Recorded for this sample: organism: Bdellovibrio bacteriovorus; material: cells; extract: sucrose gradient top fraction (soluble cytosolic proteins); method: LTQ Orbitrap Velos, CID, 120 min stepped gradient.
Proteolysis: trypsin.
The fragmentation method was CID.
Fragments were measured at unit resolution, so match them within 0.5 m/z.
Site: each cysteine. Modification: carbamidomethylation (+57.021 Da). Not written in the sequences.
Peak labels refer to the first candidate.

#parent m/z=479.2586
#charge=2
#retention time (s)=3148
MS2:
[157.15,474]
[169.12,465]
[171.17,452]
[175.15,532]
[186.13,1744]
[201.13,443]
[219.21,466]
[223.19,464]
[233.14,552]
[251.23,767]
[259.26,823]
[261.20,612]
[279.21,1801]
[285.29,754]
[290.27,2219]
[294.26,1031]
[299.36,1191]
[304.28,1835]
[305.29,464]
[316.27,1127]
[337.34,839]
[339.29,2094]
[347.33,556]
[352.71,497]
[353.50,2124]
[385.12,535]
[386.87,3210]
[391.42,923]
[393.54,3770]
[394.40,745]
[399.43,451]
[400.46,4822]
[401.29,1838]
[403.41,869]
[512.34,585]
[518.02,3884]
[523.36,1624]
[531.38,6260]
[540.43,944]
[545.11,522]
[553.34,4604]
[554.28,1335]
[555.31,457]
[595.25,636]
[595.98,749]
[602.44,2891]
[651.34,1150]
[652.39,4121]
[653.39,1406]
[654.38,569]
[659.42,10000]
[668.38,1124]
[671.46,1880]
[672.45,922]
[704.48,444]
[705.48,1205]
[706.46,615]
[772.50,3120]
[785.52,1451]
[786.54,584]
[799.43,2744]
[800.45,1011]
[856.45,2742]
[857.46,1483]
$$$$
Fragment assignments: {"175.15": "y1", "290.27": "y2", "531.38": "y4", "602.44": "y5", "659.42": "y6", "772.50": "y7", "386.87": "y7 2+", "186.13": "b2", "299.36": "b3", "540.43": "b6", "668.38": "b7", "157.15": "y1-H2O", "169.12": "b2-NH3", "339.29": "b4-NH3", "523.36": "b6-NH3", "651.34": "b7-NH3"}
Call: ANLGALQN[Deamidated]R - 98%
Modifications: deamidation on N8; Molecular formula: C39H68N14O14; Monoisotopic mass: 956.5039 Da; Share of listed intensity explained: 38%; Cleavages seen: 7 of 8; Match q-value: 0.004; Order taken from the database: A1-N2